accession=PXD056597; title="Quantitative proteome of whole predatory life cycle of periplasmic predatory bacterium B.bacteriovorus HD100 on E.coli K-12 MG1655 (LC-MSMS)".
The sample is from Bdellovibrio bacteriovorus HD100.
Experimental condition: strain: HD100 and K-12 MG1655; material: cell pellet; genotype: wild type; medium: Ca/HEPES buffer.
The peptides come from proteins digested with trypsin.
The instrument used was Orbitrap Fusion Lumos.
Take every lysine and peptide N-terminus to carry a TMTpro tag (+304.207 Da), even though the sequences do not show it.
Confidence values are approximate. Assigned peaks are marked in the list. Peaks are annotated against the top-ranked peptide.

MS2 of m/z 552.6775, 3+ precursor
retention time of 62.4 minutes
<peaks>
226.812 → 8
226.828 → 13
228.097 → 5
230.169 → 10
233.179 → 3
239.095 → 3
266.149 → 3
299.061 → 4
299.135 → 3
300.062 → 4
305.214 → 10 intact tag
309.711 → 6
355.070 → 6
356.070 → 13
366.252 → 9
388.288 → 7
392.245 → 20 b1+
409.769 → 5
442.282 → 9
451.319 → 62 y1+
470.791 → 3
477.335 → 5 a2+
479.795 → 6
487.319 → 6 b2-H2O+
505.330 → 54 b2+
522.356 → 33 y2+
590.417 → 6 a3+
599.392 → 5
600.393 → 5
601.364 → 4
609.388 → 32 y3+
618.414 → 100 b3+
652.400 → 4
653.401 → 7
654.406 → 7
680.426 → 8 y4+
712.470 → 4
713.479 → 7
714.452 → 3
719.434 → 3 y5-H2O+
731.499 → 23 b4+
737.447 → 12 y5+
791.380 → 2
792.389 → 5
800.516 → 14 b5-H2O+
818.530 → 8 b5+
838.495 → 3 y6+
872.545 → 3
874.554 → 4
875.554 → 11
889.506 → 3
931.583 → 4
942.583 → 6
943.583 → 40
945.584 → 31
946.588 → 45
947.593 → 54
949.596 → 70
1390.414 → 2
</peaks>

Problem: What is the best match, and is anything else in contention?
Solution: SIIISTGASAK [0.99]